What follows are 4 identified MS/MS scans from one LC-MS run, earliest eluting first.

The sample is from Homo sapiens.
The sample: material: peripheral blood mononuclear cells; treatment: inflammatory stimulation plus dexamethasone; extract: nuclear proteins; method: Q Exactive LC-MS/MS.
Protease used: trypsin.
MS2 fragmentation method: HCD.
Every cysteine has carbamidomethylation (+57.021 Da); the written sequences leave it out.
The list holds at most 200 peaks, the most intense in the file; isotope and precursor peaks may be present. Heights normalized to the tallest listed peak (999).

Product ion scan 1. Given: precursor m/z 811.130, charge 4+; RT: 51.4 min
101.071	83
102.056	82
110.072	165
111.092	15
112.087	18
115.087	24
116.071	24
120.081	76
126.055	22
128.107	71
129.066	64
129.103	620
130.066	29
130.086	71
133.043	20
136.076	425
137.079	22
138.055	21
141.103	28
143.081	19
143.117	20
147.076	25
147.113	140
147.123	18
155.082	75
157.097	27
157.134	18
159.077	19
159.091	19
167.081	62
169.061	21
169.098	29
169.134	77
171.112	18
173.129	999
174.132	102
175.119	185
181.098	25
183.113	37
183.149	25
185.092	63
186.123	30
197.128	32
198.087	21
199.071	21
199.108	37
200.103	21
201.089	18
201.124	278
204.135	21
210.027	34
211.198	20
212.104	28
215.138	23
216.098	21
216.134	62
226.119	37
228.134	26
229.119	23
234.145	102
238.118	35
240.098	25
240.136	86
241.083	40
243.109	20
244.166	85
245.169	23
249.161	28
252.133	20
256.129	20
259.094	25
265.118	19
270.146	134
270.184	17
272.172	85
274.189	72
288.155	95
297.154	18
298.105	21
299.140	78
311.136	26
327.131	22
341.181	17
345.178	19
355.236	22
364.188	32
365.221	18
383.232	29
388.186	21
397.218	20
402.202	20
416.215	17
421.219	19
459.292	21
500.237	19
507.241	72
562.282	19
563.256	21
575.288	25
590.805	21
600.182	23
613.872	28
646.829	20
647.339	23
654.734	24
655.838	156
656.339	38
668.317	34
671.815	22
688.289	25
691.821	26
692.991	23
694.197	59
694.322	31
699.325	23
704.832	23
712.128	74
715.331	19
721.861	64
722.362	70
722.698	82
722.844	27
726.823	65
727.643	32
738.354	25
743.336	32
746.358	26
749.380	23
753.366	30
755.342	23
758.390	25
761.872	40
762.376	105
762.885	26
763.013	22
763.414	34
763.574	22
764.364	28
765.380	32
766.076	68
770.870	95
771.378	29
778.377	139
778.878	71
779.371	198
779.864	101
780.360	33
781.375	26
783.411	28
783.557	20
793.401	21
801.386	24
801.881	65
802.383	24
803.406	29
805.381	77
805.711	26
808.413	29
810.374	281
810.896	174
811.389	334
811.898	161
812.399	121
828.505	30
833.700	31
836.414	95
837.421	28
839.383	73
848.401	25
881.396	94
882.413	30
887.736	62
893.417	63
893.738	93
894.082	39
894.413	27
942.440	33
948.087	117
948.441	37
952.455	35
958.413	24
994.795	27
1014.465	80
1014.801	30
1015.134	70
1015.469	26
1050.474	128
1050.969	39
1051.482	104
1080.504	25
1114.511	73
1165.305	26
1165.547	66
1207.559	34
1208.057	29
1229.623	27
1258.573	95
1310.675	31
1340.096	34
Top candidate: SISLYYTGEKGQNQDYRGGKN(deam)STWSGESK (prob. 85%) or something unlisted (prob. 15%)
Fragment matches: 101.071 -> Imm-Q; 102.056 -> Imm-E; 112.087 -> Imm-R-NH3; 129.103 -> y_1-H2O; 130.086 -> y_1-NH3; 136.076 -> Imm-Y; 137.079 -> Imm-Y isotope; 147.113 -> y_1; 159.077 -> internal TG; 159.091 -> Imm-W; 173.129 -> a_2; 174.132 -> a_2 isotope; 183.113 -> b_2-H2O; 186.123 -> internal KG; 201.124 -> b_2; 216.134 -> y_2-H2O; 234.145 -> y_2; 243.109 -> internal QN; 265.118 -> internal YT; 270.146 -> b_3-H2O; 288.155 -> b_3; 345.178 -> y_3-H2O; 364.188 -> internal SLY; 383.232 -> b_4-H2O; 388.186 -> internal GKN(deam)S; 402.202 -> y_4-H2O; 416.215 -> internal TGEK; 507.241 -> y_5; 563.256 -> internal QDYR; 743.336 -> y_20+++; 749.380 -> b_20+++; 770.870 -> y_14-NH3++; 771.378 -> y_14-NH3++ isotope; 779.371 -> y_14++; 805.381 -> y_22+++; 805.711 -> y_22+++ isotope; 881.396 -> y_8; 893.417 -> y_24+++; 1014.465 -> b_9; 1015.469 -> b_9 isotope; 1050.474 -> y_19++; 1050.969 -> y_19++ isotope; 1114.511 -> y_20++; 1207.559 -> y_22++; 1208.057 -> y_22++ isotope

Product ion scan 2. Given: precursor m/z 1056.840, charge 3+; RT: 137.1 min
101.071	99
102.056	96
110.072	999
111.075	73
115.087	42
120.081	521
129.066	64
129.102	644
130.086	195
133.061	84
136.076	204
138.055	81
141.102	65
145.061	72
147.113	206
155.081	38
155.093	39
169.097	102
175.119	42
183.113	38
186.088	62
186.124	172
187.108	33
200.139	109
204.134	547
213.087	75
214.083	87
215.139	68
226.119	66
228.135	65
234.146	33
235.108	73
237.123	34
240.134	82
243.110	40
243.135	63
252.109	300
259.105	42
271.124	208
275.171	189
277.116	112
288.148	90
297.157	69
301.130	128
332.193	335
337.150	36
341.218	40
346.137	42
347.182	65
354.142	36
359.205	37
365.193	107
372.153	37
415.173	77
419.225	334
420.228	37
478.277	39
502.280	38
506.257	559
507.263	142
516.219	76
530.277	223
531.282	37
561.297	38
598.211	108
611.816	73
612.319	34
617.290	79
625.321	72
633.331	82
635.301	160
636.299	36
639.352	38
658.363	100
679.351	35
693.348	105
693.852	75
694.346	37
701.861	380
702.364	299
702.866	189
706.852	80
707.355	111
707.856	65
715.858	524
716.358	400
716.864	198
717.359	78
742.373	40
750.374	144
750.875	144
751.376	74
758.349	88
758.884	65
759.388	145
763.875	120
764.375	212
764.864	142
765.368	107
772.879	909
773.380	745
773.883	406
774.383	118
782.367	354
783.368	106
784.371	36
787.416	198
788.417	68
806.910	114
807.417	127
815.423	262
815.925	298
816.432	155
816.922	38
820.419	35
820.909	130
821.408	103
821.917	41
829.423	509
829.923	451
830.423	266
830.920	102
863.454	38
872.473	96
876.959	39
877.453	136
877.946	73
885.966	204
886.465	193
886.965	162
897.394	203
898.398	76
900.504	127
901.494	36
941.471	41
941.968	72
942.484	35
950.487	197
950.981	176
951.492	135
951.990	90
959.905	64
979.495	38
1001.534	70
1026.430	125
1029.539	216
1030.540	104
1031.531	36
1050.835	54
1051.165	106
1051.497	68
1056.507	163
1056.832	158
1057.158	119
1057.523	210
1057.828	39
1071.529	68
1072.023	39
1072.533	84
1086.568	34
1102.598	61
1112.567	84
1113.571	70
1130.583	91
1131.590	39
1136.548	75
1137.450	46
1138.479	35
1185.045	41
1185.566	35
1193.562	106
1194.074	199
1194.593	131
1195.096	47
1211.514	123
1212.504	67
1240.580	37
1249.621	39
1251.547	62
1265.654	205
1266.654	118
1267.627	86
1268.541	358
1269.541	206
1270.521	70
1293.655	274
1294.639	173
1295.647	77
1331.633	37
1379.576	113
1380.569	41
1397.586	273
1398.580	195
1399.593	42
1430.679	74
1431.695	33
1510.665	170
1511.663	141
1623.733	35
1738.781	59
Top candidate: MRLEKEIETYHNLLEGGQEDFESSGAGK picked at isotope +1 (prob. 90%)
Fragment matches: 101.071 -> Imm-Q; 102.056 -> Imm-E; 110.072 -> Imm-H; 111.075 -> Imm-H isotope; 120.081 -> Imm-F; 129.066 -> internal GA; 129.102 -> y_1-H2O; 130.086 -> y_1-NH3; 136.076 -> Imm-Y; 145.061 -> internal SG; 147.113 -> y_1; 186.088 -> internal GQ; 186.124 -> y_2-H2O; 187.108 -> y_2-NH3; 200.139 -> internal NL-CO; 204.134 -> y_2; 215.139 -> internal LE-CO; 228.135 -> internal NL; 243.110 -> internal GGQ; 243.135 -> internal LE; 252.109 -> internal HN; 259.105 -> internal FE-H2O; 271.124 -> b_2-NH3; 275.171 -> y_3; 277.116 -> internal FE; 288.148 -> b_2; 301.130 -> internal YH; 332.193 -> y_4; 341.218 -> internal NLL; 365.193 -> internal HNL; 372.153 -> internal EGGQ; 415.173 -> internal YHN; 419.225 -> y_5; 420.228 -> y_5 isotope; 478.277 -> internal HNLL; 502.280 -> a_4; 506.257 -> y_6; 507.263 -> y_6 isotope; 516.219 -> internal TYHN; 530.277 -> b_4; 531.282 -> b_4 isotope; 617.290 -> y_7-H2O; 635.301 -> y_7; 636.299 -> y_7 isotope; 658.363 -> b_5; 706.852 -> b_11-H2O++; 707.355 -> b_11-NH3++; 707.856 -> b_11-NH3++ isotope; 715.858 -> b_11++; 716.358 -> b_11++ isotope; 716.864 -> b_11++ 2nd isotope; 717.359 -> b_11++ 3rd isotope; 763.875 -> b_12-H2O++; 764.375 -> b_12-NH3++; 772.879 -> b_12++; 773.380 -> b_12++ isotope; 773.883 -> b_12++ 2nd isotope; 774.383 -> b_12++ 3rd isotope; 782.367 -> y_8; 783.368 -> y_8 isotope; 784.371 -> y_8 2nd isotope; 787.416 -> b_6; 788.417 -> b_6 isotope; 820.419 -> b_13-H2O++; 820.909 -> b_13-NH3++; 821.408 -> b_13-NH3++ isotope; 821.917 -> b_13-NH3++ 2nd isotope; 829.423 -> b_13++; 829.923 -> b_13++ isotope; 830.423 -> b_13++ 2nd isotope; 830.920 -> b_13++ 3rd isotope; 876.959 -> b_14-H2O++; 877.453 -> b_14-NH3++; 885.966 -> b_14++; 886.465 -> b_14++ isotope; 886.965 -> b_14++ 2nd isotope; 897.394 -> y_9; 898.398 -> y_9 isotope; 900.504 -> b_7; 941.471 -> b_15-H2O++; 941.968 -> b_15-NH3++; 950.487 -> b_15++; 950.981 -> b_15++ isotope; 1026.430 -> y_10; 1029.539 -> b_8; 1030.540 -> b_8 isotope; 1050.835 -> precursor-NH3+++; 1051.165 -> precursor-NH3+++ isotope; 1051.497 -> precursor-NH3+++ 2nd isotope; 1056.507 -> precursor+++; 1071.529 -> b_18++; 1072.023 -> b_18++ isotope; 1072.533 -> b_18++ 2nd isotope; 1102.598 -> a_9; 1112.567 -> b_9-H2O; 1113.571 -> b_9-H2O isotope; 1130.583 -> b_9; 1131.590 -> b_9 isotope; 1137.450 -> y_11-NH3; 1185.045 -> b_20-NH3++; 1193.562 -> b_20++; 1211.514 -> y_12; 1265.654 -> a_10; 1266.654 -> a_10 isotope; 1268.541 -> y_13; 1269.541 -> y_13 isotope; 1293.655 -> b_10; 1331.633 -> b_22++; 1379.576 -> y_14-H2O; 1380.569 -> y_14-H2O isotope; 1397.586 -> y_14; 1398.580 -> y_14 isotope; 1399.593 -> y_14 2nd isotope; 1510.665 -> y_15; 1511.663 -> y_15 isotope; 1623.733 -> y_16

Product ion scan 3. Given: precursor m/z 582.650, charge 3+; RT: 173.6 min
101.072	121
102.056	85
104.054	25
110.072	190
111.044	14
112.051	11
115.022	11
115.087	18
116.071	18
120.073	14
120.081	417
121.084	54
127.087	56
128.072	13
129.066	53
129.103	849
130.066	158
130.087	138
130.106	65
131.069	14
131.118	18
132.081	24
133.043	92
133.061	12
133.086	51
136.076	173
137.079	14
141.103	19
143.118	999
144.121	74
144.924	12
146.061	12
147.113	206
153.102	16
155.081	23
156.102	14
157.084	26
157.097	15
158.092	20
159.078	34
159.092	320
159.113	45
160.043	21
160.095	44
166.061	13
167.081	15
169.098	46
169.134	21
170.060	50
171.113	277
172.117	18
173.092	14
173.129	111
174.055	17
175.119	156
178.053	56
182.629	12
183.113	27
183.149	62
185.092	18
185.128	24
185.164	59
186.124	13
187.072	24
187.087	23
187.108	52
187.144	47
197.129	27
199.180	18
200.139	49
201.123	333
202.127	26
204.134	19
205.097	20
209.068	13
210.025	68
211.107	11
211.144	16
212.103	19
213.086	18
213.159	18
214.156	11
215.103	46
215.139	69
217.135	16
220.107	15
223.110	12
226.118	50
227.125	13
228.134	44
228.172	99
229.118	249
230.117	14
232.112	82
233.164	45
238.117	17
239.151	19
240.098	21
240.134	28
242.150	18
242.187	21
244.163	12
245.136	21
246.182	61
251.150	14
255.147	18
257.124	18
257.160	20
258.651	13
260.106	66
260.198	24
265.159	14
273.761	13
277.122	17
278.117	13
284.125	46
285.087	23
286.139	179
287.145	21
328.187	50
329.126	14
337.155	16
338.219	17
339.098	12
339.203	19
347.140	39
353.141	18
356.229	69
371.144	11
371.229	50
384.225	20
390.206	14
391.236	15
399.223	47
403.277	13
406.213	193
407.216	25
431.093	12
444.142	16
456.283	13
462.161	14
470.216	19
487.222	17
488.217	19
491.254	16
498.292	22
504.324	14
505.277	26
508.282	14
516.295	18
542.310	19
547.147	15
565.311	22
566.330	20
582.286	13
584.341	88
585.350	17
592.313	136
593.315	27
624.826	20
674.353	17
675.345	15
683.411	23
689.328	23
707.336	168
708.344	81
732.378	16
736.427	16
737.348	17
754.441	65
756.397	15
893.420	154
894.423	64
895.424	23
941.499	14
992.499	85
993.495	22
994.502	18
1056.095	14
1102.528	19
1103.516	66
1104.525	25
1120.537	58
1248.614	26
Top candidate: AVDIVKQVWDSVCVK (prob. 90%)
Fragment matches: 101.072 -> Imm-Q; 129.103 -> y_1-H2O; 130.087 -> y_1-NH3; 130.106 -> y_1-H2O isotope; 133.043 -> Imm-C(cam); 143.118 -> a_2; 144.121 -> a_2 isotope; 147.113 -> y_1; 153.102 -> b_2-H2O; 159.092 -> Imm-W; 160.095 -> Imm-W isotope; 171.113 -> b_2; 172.117 -> b_2 isotope; 228.172 -> y_2-H2O; 246.182 -> y_2; 286.139 -> b_3; 287.145 -> b_3 isotope; 328.187 -> internal VDI; 329.126 -> internal SVC-H2O; 347.140 -> internal SVC; 356.229 -> internal VKQ; 371.229 -> a_4; 399.223 -> b_4; 406.213 -> y_3; 407.216 -> y_3 isotope; 456.283 -> internal DIVK; 488.217 -> internal VWDS; 498.292 -> b_5; 505.277 -> y_4; 542.310 -> internal KQVW; 592.313 -> y_5; 593.315 -> y_5 isotope; 624.826 -> y_10++; 674.353 -> y_11++; 689.328 -> y_6-H2O; 707.336 -> y_6; 708.344 -> y_6 isotope; 736.427 -> b_7-H2O; 754.441 -> b_7; 893.420 -> y_7; 894.423 -> y_7 isotope; 895.424 -> y_7 2nd isotope; 992.499 -> y_8; 993.495 -> y_8 isotope; 994.502 -> y_8 2nd isotope; 1102.528 -> y_9-H2O; 1103.516 -> y_9-NH3; 1104.525 -> y_9-NH3 isotope; 1120.537 -> y_9

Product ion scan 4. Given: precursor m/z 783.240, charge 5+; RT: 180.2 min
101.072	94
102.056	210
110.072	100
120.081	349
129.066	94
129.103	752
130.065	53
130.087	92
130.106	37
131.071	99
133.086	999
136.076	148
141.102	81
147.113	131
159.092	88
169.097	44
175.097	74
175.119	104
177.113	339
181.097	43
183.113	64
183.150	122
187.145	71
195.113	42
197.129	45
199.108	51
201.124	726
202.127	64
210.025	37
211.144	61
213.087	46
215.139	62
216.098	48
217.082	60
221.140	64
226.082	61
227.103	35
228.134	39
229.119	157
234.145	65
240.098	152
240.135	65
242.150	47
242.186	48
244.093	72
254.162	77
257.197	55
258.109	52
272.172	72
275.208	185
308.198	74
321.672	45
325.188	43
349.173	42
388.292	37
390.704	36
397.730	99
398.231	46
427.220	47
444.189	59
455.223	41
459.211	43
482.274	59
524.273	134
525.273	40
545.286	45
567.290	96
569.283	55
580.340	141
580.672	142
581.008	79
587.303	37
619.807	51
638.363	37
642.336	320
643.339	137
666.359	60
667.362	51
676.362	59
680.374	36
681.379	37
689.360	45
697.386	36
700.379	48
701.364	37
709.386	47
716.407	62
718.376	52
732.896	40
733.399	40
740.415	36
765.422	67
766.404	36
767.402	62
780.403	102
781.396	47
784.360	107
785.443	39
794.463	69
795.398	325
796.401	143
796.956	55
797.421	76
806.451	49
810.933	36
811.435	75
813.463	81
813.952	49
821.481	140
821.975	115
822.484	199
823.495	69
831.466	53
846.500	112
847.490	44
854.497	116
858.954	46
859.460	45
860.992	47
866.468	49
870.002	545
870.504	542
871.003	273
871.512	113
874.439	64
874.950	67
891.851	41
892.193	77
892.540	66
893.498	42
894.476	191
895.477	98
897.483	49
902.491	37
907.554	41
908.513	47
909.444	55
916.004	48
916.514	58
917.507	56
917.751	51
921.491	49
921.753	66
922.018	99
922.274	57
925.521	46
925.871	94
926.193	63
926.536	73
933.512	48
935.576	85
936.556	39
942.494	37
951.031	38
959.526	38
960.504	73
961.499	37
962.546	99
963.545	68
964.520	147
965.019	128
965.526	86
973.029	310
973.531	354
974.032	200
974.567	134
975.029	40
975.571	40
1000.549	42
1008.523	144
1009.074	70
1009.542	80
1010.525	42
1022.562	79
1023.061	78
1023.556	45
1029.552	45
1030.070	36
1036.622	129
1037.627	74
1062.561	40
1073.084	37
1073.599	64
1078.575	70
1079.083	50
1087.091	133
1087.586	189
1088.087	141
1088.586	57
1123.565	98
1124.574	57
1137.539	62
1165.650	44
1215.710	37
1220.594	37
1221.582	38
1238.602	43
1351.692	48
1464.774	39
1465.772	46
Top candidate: DLPRPSEVNETILRPLNVEPPLTDLQKSEELIKK picked at isotope +1 (prob. 90%)
Fragment matches: 101.072 -> Imm-Q; 102.056 -> Imm-E; 129.103 -> y_1-H2O; 130.087 -> y_1-NH3; 130.106 -> y_1-H2O isotope; 147.113 -> y_1; 201.124 -> a_2; 202.127 -> a_2 isotope; 229.119 -> b_2; 257.197 -> y_2-H2O; 275.208 -> y_2; 308.198 -> internal PPL; 325.188 -> internal PLN; 388.292 -> y_3; 427.220 -> internal PLTD; 459.211 -> internal SEEL; 482.274 -> b_4; 524.273 -> internal PPLTD; 525.273 -> internal PPLTD isotope; 567.290 -> internal PRPSE; 569.283 -> b_10++; 580.340 -> y_15+++; 580.672 -> y_15+++ isotope; 581.008 -> y_15+++ 2nd isotope; 619.807 -> b_11++; 638.363 -> a_6; 666.359 -> b_6; 667.362 -> b_6 isotope; 716.407 -> y_12++; 732.896 -> b_13++; 733.399 -> b_13++ isotope; 767.402 -> a_7; 795.398 -> b_7; 796.401 -> b_7 isotope; 810.933 -> b_14++; 811.435 -> b_14++ isotope; 821.481 -> y_14++; 821.975 -> y_14++ isotope; 846.500 -> y_7; 860.992 -> y_15-H2O++; 870.002 -> y_15++; 870.504 -> y_15++ isotope; 871.003 -> y_15++ 2nd isotope; 871.512 -> y_15++ 3rd isotope; 891.851 -> y_23+++; 894.476 -> b_8; 895.477 -> b_8 isotope; 916.004 -> b_16++; 916.514 -> b_16++ isotope; 925.521 -> y_16-H2O++; 964.520 -> b_17-NH3++; 965.019 -> b_17-NH3++ isotope; 965.526 -> b_17-NH3++ 2nd isotope; 973.029 -> b_17++; 973.531 -> b_17++ isotope; 974.032 -> b_17++ 2nd isotope; 1008.523 -> b_9; 1022.562 -> b_18++; 1023.061 -> b_18++ isotope; 1023.556 -> b_18++ 2nd isotope; 1078.575 -> b_19-NH3++; 1079.083 -> b_19-NH3++ isotope; 1087.091 -> b_19++; 1087.586 -> b_19++ isotope; 1088.087 -> b_19++ 2nd isotope; 1088.586 -> b_19++ 3rd isotope; 1137.539 -> b_10; 1220.594 -> b_11-H2O; 1221.582 -> b_11-NH3; 1238.602 -> b_11; 1351.692 -> b_12; 1464.774 -> b_13; 1465.772 -> b_13 isotope